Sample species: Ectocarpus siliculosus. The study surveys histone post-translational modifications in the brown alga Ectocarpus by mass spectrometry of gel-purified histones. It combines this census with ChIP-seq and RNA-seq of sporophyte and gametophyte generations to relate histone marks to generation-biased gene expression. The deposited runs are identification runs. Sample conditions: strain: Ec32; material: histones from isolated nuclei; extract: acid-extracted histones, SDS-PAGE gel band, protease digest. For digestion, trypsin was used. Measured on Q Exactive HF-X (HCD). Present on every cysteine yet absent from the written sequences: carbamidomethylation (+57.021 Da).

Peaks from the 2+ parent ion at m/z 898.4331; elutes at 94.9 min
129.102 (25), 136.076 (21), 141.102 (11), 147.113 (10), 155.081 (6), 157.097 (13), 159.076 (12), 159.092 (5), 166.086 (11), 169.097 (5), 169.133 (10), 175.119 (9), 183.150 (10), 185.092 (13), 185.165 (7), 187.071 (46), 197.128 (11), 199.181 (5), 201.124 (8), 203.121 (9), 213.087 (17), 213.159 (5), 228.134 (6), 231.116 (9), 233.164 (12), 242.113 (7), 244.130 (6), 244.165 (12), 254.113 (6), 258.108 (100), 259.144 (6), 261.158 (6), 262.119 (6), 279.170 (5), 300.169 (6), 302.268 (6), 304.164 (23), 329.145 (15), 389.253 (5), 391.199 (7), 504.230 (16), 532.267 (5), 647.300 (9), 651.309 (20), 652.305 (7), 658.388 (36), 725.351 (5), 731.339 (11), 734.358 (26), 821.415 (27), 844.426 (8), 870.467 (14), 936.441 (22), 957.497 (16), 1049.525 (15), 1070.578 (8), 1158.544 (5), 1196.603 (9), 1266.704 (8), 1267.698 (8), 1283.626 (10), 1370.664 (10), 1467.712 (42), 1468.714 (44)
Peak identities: y(1)-H2O 129.10, internal AP-CO 141.10, y(1) 147.11, internal PS-CO 157.10, a(2) 159.08, internal AP 169.10, internal PS 185.09, b(2) 187.07, internal FL-CO 233.16, b(3) 258.11, internal FL 261.16, internal FGG 262.12, b(4) 329.15, internal PSSFLD 647.30, y(7) 651.31, y(15)-H2O++ 725.35, y(15)++ 734.36, y(9) 821.42, y(10) 936.44, y(11) 1049.53, y(12) 1196.60, y(13) 1283.63, y(14) 1370.66, y(15) 1467.71, y(15) iso1 1468.71
Call: DAAAPSSFLDGLFGGGGEK, very high
Modifications: none; Calculated monoisotopic mass: 1794.8424 Da; Precursor mass error: +5.1 ppm; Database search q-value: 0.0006; Protein match: ZNF598/HEL2 PAH domain-containing protein (Esi_0638_0005, D7G5E7); Protein positions: 530-548; Measured neutral mass: 1794.852 Da; Order not fixed by the main ion series: D1-A2, G11-L12, F13-E18